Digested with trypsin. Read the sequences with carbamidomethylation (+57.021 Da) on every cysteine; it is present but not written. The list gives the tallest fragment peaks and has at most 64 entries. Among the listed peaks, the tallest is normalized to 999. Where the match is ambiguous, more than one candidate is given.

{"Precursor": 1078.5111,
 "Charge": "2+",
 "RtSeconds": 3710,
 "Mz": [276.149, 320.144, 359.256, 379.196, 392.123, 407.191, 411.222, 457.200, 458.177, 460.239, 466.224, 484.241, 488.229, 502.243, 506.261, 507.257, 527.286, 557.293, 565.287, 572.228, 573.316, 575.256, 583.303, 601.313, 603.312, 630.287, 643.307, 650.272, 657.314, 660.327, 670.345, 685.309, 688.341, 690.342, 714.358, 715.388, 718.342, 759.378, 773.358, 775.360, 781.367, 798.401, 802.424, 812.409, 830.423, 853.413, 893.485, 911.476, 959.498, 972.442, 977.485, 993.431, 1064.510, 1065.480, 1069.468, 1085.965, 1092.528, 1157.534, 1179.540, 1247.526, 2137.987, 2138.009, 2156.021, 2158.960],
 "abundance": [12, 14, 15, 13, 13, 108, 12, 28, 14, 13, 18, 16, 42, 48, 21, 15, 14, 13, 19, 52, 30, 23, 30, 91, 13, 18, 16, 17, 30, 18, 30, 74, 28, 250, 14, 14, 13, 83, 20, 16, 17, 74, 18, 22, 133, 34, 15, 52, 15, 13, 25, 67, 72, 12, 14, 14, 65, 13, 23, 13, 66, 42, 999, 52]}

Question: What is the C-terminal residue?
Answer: K, that is, lysine.

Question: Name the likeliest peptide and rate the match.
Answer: VLSSDVSAAFDPNYPSVMEK
Confidence in the match: very strong, 99%

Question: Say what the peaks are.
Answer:
y2: 276.149
y3: 407.191
y4: 506.261
y6: 690.342
y7: 853.413
y9: 1064.510
y10: 1179.540
y18²⁺: 972.442
b5: 502.243
b6: 601.313
b7: 688.341
b8: 759.378
b9: 830.423
b10: 977.485
b11: 1092.528
b5-H2O: 484.241
b6-H2O: 583.303
b7-H2O: 670.345
b9-H2O: 812.409
b10-H2O: 959.498
a6: 573.316
a9: 802.424

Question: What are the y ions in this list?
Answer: y2, y3, y4, y6, y7, y9, y10 and y18.

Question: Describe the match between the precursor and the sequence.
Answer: Theory gives m/z 1078.5144; the error is then -3.1 ppm.

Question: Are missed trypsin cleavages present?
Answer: None were missed.

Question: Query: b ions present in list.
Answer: b5, b6, b7, b8, b9, b10 and b11.